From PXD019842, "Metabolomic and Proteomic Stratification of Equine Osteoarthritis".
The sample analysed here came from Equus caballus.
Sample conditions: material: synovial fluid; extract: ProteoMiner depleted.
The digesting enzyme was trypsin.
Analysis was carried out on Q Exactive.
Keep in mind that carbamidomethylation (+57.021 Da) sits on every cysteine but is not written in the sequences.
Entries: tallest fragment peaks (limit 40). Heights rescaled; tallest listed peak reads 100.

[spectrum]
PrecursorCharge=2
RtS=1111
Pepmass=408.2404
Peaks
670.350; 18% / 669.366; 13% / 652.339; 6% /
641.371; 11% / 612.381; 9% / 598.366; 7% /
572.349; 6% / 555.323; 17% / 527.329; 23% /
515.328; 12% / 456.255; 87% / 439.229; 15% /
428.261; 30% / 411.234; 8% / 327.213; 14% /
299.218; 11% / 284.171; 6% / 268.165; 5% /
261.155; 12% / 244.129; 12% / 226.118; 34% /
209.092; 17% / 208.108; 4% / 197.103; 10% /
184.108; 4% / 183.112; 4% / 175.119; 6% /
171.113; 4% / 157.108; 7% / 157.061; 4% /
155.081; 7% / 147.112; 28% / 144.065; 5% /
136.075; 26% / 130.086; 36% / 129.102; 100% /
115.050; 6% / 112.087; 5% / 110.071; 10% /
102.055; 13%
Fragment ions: 147.112 -> y1 +K | 261.155 -> y2 +N | 327.213 -> b3 +RGL | 456.255 -> b4 +E | 555.323 -> b5 +V | 669.366 -> b6 +N | 129.102 -> y1-H2O | 130.086 -> y1-NH3 | 244.129 -> y2-NH3 | 197.103 -> b2-NH3 | 439.229 -> b4-NH3 | 652.339 -> b6-NH3 | 299.218 -> a3 | 428.261 -> a4 | 527.329 -> a5 | 641.371 -> a6 | 171.113 -> int. GL | 102.055 -> imm. E | 112.087 -> imm. R-NH3
Assignment: RGLEVNK [0.60]
Measured neutral mass: 814.466 Da